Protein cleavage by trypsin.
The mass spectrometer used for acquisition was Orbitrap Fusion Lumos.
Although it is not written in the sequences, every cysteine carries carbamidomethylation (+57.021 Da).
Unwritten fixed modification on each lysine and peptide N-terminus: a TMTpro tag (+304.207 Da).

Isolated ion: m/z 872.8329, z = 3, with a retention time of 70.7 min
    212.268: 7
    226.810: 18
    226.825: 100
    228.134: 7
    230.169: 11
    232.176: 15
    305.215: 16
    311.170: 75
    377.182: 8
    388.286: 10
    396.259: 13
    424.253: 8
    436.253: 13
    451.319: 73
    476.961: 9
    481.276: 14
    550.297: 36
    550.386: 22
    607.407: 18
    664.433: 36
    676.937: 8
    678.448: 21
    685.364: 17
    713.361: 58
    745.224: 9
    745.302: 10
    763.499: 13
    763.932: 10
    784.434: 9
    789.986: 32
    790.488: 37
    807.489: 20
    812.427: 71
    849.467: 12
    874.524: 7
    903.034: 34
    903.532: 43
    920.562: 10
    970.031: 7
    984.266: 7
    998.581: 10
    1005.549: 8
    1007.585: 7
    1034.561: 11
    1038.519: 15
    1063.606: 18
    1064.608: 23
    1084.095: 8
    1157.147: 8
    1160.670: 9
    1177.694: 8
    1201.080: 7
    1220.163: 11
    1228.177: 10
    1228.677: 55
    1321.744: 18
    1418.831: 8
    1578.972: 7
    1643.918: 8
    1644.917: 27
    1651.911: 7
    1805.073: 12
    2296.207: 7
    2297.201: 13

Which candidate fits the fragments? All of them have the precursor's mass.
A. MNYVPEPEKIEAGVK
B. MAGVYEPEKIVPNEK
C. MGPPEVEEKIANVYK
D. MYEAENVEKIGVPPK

Option A: MNYVPEPEKIEAGVK.

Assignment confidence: high
Labelled peaks:
AGV internal: 228.134
tag ion: 305.215
NYV internal: 377.182
b1: 436.253
y1: 451.319
b2: 550.297
y2: 550.386
y3: 607.407
y7^2: 676.937
y4: 678.448
a3: 685.364
b3: 713.361
a4: 784.434
y9^2: 789.986
y9^2 M+1: 790.488
y5: 807.489
b4: 812.427
y11^2: 903.034
y6-17: 903.532
y6: 920.562
b11^2: 970.031
PEPEKI internal: 998.581
b12^2: 1005.549
b6: 1038.519
y9: 1578.972
y11: 1805.073